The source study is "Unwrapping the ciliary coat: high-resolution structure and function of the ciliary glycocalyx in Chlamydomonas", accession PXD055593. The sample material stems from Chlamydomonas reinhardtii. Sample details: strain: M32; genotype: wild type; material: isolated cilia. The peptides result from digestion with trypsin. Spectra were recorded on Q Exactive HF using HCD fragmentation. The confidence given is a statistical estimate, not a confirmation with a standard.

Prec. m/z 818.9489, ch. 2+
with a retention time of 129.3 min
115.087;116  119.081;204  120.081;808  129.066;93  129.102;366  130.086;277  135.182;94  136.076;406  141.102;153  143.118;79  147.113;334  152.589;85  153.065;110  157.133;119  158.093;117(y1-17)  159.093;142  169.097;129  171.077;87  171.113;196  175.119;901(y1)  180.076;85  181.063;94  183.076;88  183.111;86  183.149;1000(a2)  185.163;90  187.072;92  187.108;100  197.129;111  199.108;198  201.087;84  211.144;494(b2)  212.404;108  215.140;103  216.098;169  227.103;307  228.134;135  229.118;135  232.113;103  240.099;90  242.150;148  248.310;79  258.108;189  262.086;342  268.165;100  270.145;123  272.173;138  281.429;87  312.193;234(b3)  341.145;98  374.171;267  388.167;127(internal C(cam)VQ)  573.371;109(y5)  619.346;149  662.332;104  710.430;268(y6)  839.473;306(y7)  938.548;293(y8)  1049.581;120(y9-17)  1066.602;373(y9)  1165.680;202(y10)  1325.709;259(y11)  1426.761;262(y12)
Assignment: PITC(cam)VQVEHSVLVR
Confidence: 99%
Lower-ranked matches: none close
Modified residues: carbamidomethylation on C4
Formula: C71H121N21O21S
Theoretical neutral mass: 1635.8767 Da
Bonds covered: 9 of 13
Peptide ends: one end was not made by the enzyme